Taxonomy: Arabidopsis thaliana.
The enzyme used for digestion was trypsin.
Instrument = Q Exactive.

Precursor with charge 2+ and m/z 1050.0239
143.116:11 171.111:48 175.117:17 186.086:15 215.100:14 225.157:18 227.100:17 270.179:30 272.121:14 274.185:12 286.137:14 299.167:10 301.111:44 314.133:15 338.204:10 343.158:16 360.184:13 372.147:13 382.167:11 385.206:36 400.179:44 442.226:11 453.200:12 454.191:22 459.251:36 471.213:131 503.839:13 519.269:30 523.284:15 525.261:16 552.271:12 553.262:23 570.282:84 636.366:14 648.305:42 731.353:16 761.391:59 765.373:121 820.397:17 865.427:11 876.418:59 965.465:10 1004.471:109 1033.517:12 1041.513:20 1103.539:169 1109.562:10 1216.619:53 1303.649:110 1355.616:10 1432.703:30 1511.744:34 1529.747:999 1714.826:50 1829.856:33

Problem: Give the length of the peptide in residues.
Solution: The peptide is 19 residues long.

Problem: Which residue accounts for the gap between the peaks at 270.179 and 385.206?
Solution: For a gap of 115.027, the match is aspartate (D), with residue mass 115.027.

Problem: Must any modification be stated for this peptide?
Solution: Negative.

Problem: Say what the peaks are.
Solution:
y1 +R	175.117
y2 +V	274.185
y4 +NM	519.269
y5 +E	648.305
y6 +I	761.391
y7 +D	876.418
y8 +Q	1004.471
y9 +V	1103.539
y9 2+	552.271
y10 +I	1216.619
y11 +S	1303.649
y12 +E	1432.703
y13 +P	1529.747
y13 2+	765.373
y15 +GQ	1714.826
y16 +D	1829.856
b2 +VA	171.111
b3 +V	270.179
b4 +D	385.206
b5 +G	442.226
b6 +Q	570.282
y13-H2O	1511.744
y14-H2O 2+	820.397
b6-NH3	553.262
a2	143.116
parent-NH3 2+	1041.513
internal-GQ	186.086
internal-VD	215.100
internal-PE	227.100
internal-VDG	272.121
internal-AVD	286.137
internal-DGQ	301.111
internal-PES	314.133
internal-VQD	343.158
internal-VDGQ	400.179

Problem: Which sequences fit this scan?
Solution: VAVDGQPESIVQDIENMVR, 0.99

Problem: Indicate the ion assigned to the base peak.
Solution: At m/z 1529.747 the ion is y13, which denotes the last 13 residues (PESIVQDIENMVR), charge 1+.